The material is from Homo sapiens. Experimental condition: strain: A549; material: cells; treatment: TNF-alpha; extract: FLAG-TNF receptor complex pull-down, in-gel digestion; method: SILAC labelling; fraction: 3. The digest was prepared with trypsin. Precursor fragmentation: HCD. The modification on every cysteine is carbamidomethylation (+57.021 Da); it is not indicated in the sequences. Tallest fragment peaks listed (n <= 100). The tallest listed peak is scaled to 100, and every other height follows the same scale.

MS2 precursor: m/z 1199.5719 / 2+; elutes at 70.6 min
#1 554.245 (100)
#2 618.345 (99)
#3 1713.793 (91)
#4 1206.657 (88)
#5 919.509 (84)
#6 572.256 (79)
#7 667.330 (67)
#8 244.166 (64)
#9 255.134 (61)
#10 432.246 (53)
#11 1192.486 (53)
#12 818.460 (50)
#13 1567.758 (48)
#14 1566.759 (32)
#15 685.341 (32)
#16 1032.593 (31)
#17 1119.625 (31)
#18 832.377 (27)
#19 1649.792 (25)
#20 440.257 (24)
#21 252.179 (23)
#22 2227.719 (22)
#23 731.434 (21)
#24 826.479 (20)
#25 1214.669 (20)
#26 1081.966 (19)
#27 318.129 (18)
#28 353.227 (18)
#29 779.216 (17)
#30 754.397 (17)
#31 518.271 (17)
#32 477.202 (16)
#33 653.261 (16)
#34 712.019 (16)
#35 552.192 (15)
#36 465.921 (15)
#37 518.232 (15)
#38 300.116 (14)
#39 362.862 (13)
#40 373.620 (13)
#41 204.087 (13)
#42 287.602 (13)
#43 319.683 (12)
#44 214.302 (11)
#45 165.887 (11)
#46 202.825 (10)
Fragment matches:
mz,ion
244.166,y2 +PK
432.246,y4 +ST
618.345,y6 +SV
731.434,y7 +L
818.460,y8 +S
919.509,y9 +T
1032.593,y10 +L
1119.625,y11 +S
1206.657,y12 +S
1566.759,y15 +DNM
832.377,b7
1192.486,b10 +DNM
300.116,internal TDT-H2O
318.129,internal TDT
1567.758,y15 iso1
Best hit: [Acetyl]-DLTDTLMDNMSSLTSLSVSTPK
ID confidence: 0.90
Chemical formula: C99H168N24O40S2; Calculated mass: 2397.1291 Da; Precursor error: +0.1 ppm; Intensity explained: 46%